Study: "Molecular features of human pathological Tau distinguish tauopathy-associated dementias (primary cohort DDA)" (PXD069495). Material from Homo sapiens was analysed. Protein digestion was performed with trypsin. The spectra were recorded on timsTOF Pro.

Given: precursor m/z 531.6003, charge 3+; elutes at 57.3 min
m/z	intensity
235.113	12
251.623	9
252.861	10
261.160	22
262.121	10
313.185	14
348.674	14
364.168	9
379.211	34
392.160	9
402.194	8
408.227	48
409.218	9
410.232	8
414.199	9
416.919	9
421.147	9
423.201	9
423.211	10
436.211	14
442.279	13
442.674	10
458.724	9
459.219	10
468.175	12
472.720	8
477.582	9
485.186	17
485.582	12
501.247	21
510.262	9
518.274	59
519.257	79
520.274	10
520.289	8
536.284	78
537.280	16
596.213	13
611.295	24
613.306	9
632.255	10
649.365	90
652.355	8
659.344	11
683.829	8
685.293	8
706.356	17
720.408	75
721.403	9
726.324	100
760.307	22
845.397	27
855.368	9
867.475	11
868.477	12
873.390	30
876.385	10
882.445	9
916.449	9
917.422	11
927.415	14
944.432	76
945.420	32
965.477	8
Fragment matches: {"y2 +NK": 261.160, "y3 +F": 408.227, "y4 +Q": 536.284, "y5 +I": 649.365, "y6 +A": 720.408, "y7 +F": 867.475, "b3 +LQH": 379.211, "b5 +MT": 611.295, "b6 +D": 726.324, "b7 +F": 873.390, "b8 +A": 944.432, "b8++": 472.720, "y4-H2O": 518.274, "y4-NH3": 519.257, "y8-NH3": 965.477, "b8-NH3": 927.415, "a7": 845.397, "internal-FN": 262.121, "internal-AIQ": 313.185, "internal-HMTD": 485.186, "y7 isotope": 868.477}
What it could be: {"LQHMTDFAIQFNK": "99%"}
PTMs: none; Elemental formula: C72H109N19O20S; Share of listed intensity explained: 63%; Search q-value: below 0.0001; Source protein: AP-2 complex subunit beta (AP2B1, P63010); Residues: 747-759; Species: Homo sapiens; Order not shown by the fragments: L1-H3, M4-T5, N12-K13